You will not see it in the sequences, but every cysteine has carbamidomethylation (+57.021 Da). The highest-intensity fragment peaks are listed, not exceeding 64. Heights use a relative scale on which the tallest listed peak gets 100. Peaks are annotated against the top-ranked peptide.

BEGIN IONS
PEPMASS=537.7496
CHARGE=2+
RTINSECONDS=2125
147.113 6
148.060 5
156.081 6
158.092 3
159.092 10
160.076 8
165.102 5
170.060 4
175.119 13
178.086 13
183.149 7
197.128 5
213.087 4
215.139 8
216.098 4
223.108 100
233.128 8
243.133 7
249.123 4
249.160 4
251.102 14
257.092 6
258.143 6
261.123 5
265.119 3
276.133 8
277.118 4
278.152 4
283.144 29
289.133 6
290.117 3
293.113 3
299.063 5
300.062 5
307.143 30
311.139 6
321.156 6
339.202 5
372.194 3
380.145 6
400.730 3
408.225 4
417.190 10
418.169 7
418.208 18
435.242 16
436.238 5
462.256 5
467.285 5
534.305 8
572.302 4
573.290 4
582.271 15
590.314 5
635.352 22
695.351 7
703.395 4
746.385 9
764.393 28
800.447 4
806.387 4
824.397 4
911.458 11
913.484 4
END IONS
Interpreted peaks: 147.113 y1 +K, 307.143 y2 +C, 582.271 y4 +FQ, 695.351 y5 +L, 824.397 y6 +E, 251.102 b2 +SY, 380.145 b3 +E, 289.133 y2-H2O, 290.117 y2-NH3, 417.190 y3-H2O, 806.387 y6-H2O, 223.108 a2
Matches:
1. SYELFQCK (99%)
Mods: only the fixed ones
Chemical formula: C48H71N11O15S
Precursor mass error: -0.5 ppm
Intensity explained: 35%
Bonds covered: 5 of 7
Precursor neutral mass: 1073.485 Da
Probable second peptide in the scan: YFETVPYR, charge 2, m/z 537.77; its peaks: 175.119 y1, 311.139 b2, 534.305 y4, 635.352 y5, 764.393 y6, 911.458 y7

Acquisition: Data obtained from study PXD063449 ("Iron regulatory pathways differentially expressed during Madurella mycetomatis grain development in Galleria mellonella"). This sample is of Madurella mycetomatis origin. Sample conditions: strain: MM55; material: mycelia; treatment: iron limitation; time: 7 days; medium: iron-deplete yeast nitrogen base with glucose and glutamine, pH 6.5; extract: SDS lysate, FASP tryptic digest. Proteolysis: trypsin. Instrument and fragmentation method: Q Exactive, HCD.